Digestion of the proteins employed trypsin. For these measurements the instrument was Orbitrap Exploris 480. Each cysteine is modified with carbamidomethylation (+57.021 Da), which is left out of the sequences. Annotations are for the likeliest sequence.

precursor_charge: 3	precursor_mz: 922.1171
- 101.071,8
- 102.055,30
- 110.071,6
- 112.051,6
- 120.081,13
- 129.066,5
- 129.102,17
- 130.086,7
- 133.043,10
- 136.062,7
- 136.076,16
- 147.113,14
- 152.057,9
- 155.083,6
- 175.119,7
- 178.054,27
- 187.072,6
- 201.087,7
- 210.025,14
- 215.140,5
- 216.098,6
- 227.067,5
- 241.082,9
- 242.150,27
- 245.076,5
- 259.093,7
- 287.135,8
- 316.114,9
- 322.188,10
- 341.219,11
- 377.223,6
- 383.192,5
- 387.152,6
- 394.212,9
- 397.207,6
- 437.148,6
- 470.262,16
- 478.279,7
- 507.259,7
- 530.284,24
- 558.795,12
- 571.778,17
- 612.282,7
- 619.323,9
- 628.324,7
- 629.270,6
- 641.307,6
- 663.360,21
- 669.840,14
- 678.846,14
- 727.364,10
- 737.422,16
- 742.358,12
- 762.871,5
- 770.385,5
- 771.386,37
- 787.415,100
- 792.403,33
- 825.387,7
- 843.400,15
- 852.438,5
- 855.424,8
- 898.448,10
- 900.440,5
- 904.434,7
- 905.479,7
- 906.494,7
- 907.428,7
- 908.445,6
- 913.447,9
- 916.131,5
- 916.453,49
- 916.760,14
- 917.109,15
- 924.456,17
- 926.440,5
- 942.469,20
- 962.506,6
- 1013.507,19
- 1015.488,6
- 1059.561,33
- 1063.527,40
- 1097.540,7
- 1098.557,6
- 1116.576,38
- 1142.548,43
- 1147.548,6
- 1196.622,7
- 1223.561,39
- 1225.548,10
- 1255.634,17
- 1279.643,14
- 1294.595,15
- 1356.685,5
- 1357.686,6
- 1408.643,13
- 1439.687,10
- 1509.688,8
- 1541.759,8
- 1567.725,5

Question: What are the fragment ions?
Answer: 147.113: y1 | 377.223: y3 | 619.323: y5 | 787.415: y7 | 394.212: y7^2+ | 916.453: y8 | 1063.527: y9 | 1223.561: y10 | 612.282: y10^2+ | 1294.595: y11 | 1408.643: y12 | 1509.688: y13 | 629.270: b5 | 742.358: b6 | 843.400: b7 | 942.469: b8 | 1013.507: b9 | 507.259: b9^2+ | 1142.548: b10 | 571.778: b10^2+ | 1255.634: b11 | 628.324: b11^2+ | 1356.685: b12 | 678.846: b12^2+ | 1541.759: b14 | 771.386: b14^2+ | 129.102: y1-H2O | 130.086: y1-NH3 | 770.385: y7-NH3 | 898.448: y8-H2O | 825.387: b7-H2O | 924.456: b8-H2O | 669.840: b12-H2O^2+ | 762.871: b14-NH3^2+ | 201.087: int(AE) | 215.140: int(LT) | 216.098: int(TN) | 287.135: int(TNA) | 437.148: int(CFE) | 641.307: int(PANQMV) | 101.071: Imm-Q | 102.055: Imm-E | 110.071: Imm-H | 120.081: Imm-F | 133.043: Imm-C(cam) | 136.076: Imm-Y | 1357.686: b12 13C

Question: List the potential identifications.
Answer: AYHEQLTVAEITNACFEPANQMVK (confidence 0.99)
Likely co-fragmented peptide: LQVEPAVDTSGVQCYGPGIEGQGVFR, 3+, precursor 921.79. Ions: 175.119: y1 | 242.150: b2 | 322.188: y2 | 341.219: b3 | 470.262: b4 | 478.279: y4 | 663.360: y6 | 737.422: b7 | 792.403: y7 | 962.506: y9 | 1059.561: y10 | 1116.576: y11 | 1196.622: b12 | 1279.643: y12